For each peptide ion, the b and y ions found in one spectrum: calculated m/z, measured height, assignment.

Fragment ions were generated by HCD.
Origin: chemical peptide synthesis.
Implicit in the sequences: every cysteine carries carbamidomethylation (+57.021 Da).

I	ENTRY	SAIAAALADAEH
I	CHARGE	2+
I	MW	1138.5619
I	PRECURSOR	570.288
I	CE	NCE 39
156.077,100.0 (y1); 159.076,28.8 (b2); 272.160,44.5 (b3);
285.119,22.4 (y2); 328.156,0.9 (y6++); 343.198,14.1 (b4);
356.156,27.1 (y3); 399.193,0.9 (y8++); 414.235,9.1 (b5);
471.183,24.9 (y4); 485.272,5.9 (b6); 542.221,30.9 (y5);
655.305,17.2 (y6); 726.342,17.4 (y7); 797.379,15.9 (y8);
868.416,16.2 (y9); 981.500,1.6 (y10)

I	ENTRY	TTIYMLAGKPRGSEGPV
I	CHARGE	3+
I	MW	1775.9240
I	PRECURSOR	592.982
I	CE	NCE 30
118.086,8.0 (y1); 203.103,41.8 (b2); 215.139,40.4 (y2);
272.160,9.7 (y3); 316.187,7.5 (b3); 479.250,7.5 (b4);
527.786,13.9 (y11++); 584.328,34.4 (y12++); 649.848,40.4 (y13++);
731.380,100.0 (y14++); 781.903,58.8 (b15++); 787.922,98.2 (y15++);
794.412,8.9 (b7); 798.410,39.4 (y8); 838.445,13.5 (y16++);
983.527,25.2 (y10); 1054.564,27.9 (y11)

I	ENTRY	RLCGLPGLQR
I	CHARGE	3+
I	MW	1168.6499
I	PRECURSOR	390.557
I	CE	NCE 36
175.119,41.1 (y1); 215.615,9.6 (b3++); 270.192,6.5 (b2);
285.672,21.5 (y5++); 303.178,9.2 (y2); 416.262,11.3 (y3);
430.223,19.5 (b3); 473.283,79.2 (y4); 487.245,100.0 (b4);
570.336,88.2 (y5); 600.329,13.4 (b5)

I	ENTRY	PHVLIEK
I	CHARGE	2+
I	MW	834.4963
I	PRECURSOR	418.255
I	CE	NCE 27
147.113,35.5 (y1); 235.119,68.2 (b2); 276.155,9.7 (y2);
334.187,12.4 (b3); 369.729,100.0 (y6++); 389.239,6.9 (y3);
447.271,12.6 (b4); 502.324,18.5 (y4); 601.392,56.8 (y5);
689.398,13.7 (b6); 738.451,35.3 (y6)

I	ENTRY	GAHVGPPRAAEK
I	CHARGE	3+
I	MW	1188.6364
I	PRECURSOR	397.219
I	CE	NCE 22
129.066,9.4 (b2); 147.113,37.5 (y1); 266.125,58.1 (b3);
365.193,22.9 (b4); 384.722,25.9 (y7++); 413.233,100.0 (y8++);
422.215,16.0 (b5); 457.751,11.8 (b10++); 462.767,91.9 (y9++);
522.273,80.8 (b11++); 531.296,56.4 (y10++); 825.458,8.8 (y8)

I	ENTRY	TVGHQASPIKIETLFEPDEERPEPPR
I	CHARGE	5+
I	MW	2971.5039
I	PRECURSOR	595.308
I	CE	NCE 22
175.119,0.1 (y1); 201.123,3.1 (b2); 262.135,0.1 (b5++);
297.653,0.4 (b6++); 298.164,0.5 (y5++); 341.169,2.2 (b7++);
369.224,3.0 (y3); 375.516,0.2 (y9+++); 376.214,1.0 (y6++);
389.696,0.7 (b8++); 395.204,0.6 (b4); 407.867,55.3 (y10+++);
440.735,2.5 (y7++); 446.238,0.5 (b9++); 450.881,1.3 (y11+++);
454.917,1.0 (b13+++); 492.612,1.2 (b14+++); 499.904,2.8 (y12+++);
505.257,3.7 (y8++); 510.285,0.3 (b10++); 523.262,0.6 (b5);
537.599,0.3 (y13+++); 541.635,2.2 (b15+++); 562.770,5.0 (y9++);
566.827,0.8 (b11++); 584.649,2.7 (b16+++); 594.299,1.8 (b6);
595.320,31.1 (y5); 611.297,100.0 (y10++); 631.349,1.9 (b12++);
675.818,11.6 (y11++); 681.331,4.3 (b7); 681.872,10.4 (b13++);
738.414,21.8 (b14++); 749.352,9.2 (y12++); 764.734,2.3 (y19+++);
793.745,0.6 (y20+++); 805.894,0.4 (y13++); 811.949,9.9 (b15++);
817.424,0.3 (y21+++); 856.418,0.4 (y14++); 860.110,0.3 (y22+++);
876.470,5.6 (b16++); 891.468,1.9 (b9); 920.939,0.2 (y15++)

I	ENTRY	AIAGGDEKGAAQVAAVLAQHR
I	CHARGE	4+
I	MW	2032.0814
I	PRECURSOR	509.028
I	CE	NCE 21
175.119,0.6 (y1); 185.128,14.0 (b2); 256.166,2.3 (b3);
312.178,0.3 (y2); 312.682,0.6 (y5++); 313.187,0.5 (b4);
362.217,0.4 (y6++); 370.208,0.4 (b5); 397.735,0.7 (y7++);
433.254,0.6 (y8++); 440.236,0.8 (y3); 482.788,0.5 (y9++);
485.235,0.6 (b6); 511.274,3.3 (y4); 516.958,1.3 (y15+++);
535.267,0.5 (b12++); 555.301,0.4 (y16+++); 574.308,2.2 (y17+++);
593.315,13.2 (y18+++); 616.994,100.0 (y19+++); 620.320,0.6 (b14++);
620.331,0.6 (b20+++); 624.358,2.0 (y5); 646.365,0.8 (y13++);
654.689,2.2 (y20+++); 655.839,0.4 (b15++); 723.426,0.9 (y6);
794.463,0.8 (y7); 865.500,0.8 (y8)

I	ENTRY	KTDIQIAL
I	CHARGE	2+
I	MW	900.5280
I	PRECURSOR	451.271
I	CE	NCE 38
132.102,100.0 (y1); 203.139,28.0 (y2); 230.150,7.1 (b2);
345.177,17.2 (b3); 458.261,24.3 (b4); 586.320,33.8 (b5);
699.404,12.0 (b6)

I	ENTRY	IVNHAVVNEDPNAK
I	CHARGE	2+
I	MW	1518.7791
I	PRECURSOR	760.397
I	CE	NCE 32
147.113,8.2 (y1); 213.160,7.5 (b2); 218.150,13.0 (y2);
327.203,3.6 (b3); 332.193,6.8 (y3); 429.246,100.0 (y4);
464.262,12.1 (b4); 535.299,31.4 (b5); 544.273,6.6 (y5);
546.278,1.4 (b10++); 594.804,1.4 (b11++); 597.299,11.5 (y11++);
634.367,22.4 (b6); 654.321,10.9 (y12++); 673.315,3.8 (y6);
687.344,1.3 (b13++); 703.855,2.7 (y13++); 733.436,11.4 (b7);
787.358,13.5 (y7); 847.478,4.1 (b8); 886.427,23.2 (y8);
976.521,5.3 (b9); 985.495,25.4 (y9); 1056.532,27.7 (y10);
1091.548,28.3 (b10); 1193.591,6.0 (y11); 1302.644,1.5 (b12);
1307.634,4.0 (y12); 1373.681,1.1 (b13)

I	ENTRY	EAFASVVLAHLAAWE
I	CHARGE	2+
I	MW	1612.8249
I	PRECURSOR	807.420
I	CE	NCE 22
148.060,25.1 (y1); 201.087,11.4 (b2); 334.140,81.2 (y2);
348.155,17.1 (b3); 405.177,24.0 (y3); 419.193,6.5 (b4);
506.225,8.1 (b5); 640.854,24.8 (b13++); 704.361,7.5 (b7);
726.357,9.1 (y6); 733.893,36.5 (b14++); 797.394,18.4 (y7);
910.478,28.9 (y8); 1009.547,70.9 (y9); 1108.615,16.4 (y10);
1138.625,11.2 (b11); 1195.647,22.2 (y11); 1209.663,42.2 (b12);
1266.684,9.6 (y12); 1280.700,100.0 (b13)